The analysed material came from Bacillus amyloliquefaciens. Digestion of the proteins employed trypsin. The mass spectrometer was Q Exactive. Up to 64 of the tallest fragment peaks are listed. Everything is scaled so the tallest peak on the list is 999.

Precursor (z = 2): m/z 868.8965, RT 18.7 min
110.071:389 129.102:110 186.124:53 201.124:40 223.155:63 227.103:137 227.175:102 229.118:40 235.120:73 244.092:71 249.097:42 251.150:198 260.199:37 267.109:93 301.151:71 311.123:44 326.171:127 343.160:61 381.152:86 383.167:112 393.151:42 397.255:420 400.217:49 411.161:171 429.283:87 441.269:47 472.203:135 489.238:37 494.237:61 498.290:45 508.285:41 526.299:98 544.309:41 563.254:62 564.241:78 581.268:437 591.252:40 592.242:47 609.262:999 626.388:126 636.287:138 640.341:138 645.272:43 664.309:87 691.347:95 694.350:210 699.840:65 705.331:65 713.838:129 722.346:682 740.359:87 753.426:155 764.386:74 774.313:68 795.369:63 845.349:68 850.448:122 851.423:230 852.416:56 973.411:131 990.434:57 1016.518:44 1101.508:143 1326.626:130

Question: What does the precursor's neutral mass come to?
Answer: Neutral mass: 1735.778 Da; formula: (m/z − 1.00728) × 2.

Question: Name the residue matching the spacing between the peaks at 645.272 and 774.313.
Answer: The gap equals 129.041 and corresponds to glutamate (E), which has a residue mass of 129.043.

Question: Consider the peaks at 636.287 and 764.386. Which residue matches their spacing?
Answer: Gap of 128.099 observed, consistent with residue mass 128.095 for lysine (K).

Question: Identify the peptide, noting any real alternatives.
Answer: GSEHPHEAQKPEVYE
Confidence: 99%

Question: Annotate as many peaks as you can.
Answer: y2 = 311.12, y5 = 636.29, y6 = 764.39, y11 = 1326.63, b4 = 411.16, b6 = 645.27, b7 = 774.31, b8 = 845.35, b9 = 973.41, b10 = 1101.51, b12 2+ = 664.31, b13 2+ = 713.84, b14 2+ = 795.37, b4-H2O = 393.15, b13-NH3 2+ = 705.33, a4 = 383.17, PEV internal = 326.17, PHEAQ internal = 563.25, PHEAQK internal = 691.35, immonium H = 110.07

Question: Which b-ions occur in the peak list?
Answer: b4, b6, b7, b8, b9, b10, b12, b13 and b14.

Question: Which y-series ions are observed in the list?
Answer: y2, y5, y6 and y11.

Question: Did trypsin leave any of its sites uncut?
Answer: Zero missed sites.

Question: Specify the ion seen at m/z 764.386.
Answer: You are looking at y6 at m/z 764.386, which corresponds to the last 6 residues (KPEVYE), charge 1+.